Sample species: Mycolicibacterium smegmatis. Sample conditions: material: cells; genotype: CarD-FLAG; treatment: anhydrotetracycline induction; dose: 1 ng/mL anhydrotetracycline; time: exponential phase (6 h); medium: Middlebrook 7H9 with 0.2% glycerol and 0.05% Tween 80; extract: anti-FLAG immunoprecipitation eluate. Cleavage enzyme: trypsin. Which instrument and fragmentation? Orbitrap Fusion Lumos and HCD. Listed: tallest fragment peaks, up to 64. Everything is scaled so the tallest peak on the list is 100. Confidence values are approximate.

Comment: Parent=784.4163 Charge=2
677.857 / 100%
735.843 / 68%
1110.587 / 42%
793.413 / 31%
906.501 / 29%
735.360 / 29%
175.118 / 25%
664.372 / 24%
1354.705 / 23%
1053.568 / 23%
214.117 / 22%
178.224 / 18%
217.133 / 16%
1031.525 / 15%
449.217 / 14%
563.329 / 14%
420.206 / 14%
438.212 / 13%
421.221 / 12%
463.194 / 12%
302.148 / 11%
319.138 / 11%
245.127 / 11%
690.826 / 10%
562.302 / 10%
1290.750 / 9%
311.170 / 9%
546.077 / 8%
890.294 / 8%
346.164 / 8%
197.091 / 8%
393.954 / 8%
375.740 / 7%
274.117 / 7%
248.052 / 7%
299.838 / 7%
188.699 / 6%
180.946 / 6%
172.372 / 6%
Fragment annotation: y4 (563.329), y5 (664.372), y6 (793.413), y7 (906.501), y8 (1053.568), y9 (1110.587), y11 (1354.705), y11 2+ (677.857), b2 (214.117), b3 (311.170), b2-NH3 (197.091), internal PF-CO (217.133), internal PF (245.127), internal PFG (302.148), internal PFGF (449.217), internal PFGFI (562.302)
Assignment: VNPFGFIETPYRK [secure, 99%]
PTMs: none | Precursor mass error: -0.9 ppm | Intensity explained: 55% | Bond coverage: 8 of 12 | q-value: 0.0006 | Species: Mycolicibacterium smegmatis | Order not fixed by the main ion series: V1-N2, P10-K13